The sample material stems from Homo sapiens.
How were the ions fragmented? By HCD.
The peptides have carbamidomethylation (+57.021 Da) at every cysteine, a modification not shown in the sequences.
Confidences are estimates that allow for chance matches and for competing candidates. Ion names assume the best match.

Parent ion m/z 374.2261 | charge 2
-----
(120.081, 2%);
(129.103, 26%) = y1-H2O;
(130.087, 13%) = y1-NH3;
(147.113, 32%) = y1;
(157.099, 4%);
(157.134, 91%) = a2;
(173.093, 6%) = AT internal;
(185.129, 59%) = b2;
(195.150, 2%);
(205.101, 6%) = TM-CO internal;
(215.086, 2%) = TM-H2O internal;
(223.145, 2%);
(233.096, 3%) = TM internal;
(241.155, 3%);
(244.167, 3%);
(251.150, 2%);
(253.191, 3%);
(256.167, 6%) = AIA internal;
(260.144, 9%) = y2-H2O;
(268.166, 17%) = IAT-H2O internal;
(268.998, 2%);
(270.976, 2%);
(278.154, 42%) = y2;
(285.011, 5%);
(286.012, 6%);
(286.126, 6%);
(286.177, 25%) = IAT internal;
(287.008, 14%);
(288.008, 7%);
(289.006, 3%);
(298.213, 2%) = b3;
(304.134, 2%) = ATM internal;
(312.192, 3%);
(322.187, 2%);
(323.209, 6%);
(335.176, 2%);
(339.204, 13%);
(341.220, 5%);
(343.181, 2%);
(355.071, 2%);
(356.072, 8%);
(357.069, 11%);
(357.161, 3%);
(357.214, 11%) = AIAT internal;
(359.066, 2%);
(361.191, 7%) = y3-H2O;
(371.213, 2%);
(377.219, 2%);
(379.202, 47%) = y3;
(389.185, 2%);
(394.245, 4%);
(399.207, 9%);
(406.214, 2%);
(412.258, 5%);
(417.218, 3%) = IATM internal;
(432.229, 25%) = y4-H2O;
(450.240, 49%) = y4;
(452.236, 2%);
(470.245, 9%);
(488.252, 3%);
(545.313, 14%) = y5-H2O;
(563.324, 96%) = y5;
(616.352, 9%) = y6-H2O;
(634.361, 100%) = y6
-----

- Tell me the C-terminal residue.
  K = lysine.

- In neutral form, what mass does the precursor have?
  Using (m/z − 1.00728) × 2, the mass is 746.438 Da.

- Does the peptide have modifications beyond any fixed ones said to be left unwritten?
  No reportable modification.

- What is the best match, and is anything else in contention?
  IAIATMK (confidence 0.99)

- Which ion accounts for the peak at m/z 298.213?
  m/z 298.213: b3, the first 3 residues (IAI), charge 1+.

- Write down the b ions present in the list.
  b2 and b3.

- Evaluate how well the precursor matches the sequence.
  By calculation the m/z is 374.2253, which means an error of +2.1 ppm.